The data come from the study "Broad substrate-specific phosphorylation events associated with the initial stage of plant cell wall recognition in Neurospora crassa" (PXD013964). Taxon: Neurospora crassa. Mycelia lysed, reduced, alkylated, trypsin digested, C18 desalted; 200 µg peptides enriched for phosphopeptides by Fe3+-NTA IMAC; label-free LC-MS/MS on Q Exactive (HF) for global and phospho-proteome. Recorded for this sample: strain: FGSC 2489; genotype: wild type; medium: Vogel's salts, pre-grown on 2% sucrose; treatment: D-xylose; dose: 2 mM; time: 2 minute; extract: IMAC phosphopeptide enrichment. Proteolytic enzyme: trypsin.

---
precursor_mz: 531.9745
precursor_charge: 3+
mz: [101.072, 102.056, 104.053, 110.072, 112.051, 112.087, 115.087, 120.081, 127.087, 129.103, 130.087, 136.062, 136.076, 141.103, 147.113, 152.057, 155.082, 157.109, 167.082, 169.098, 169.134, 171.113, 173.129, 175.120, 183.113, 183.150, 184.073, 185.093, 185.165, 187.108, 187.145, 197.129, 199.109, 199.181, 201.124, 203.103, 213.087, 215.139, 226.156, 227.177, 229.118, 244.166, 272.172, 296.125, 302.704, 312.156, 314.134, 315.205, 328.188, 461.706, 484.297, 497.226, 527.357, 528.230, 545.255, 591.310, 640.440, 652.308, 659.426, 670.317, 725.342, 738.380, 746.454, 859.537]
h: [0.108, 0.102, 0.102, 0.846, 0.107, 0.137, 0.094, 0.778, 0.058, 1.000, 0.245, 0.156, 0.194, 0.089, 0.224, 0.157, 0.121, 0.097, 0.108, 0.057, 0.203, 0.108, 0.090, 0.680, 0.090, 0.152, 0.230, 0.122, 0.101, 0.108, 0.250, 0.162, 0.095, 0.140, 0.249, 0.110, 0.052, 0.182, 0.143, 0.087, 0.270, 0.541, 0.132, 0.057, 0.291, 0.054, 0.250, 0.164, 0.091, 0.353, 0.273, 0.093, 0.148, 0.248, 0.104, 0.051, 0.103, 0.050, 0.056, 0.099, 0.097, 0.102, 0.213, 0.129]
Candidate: VEVPTDVDVILVAPK 99%
Calculated monoisotopic mass: 1592.9025 Da
Intensity explained: 27%
Species: Neurospora crassa
Neutral mass: 1592.902 Da
Annotation: {"129.10": "y1-H2O+", "244.17": "y2+", "229.12": "b2+", "201.12": "a2+", "130.09": "y1-NH3+", "147.11": "y1+", "315.21": "y3+", "527.36": "y5+", "226.16": "y2-H2O+", "640.44": "y6+", "102.06": "Imm-E", "328.19": "b3+"}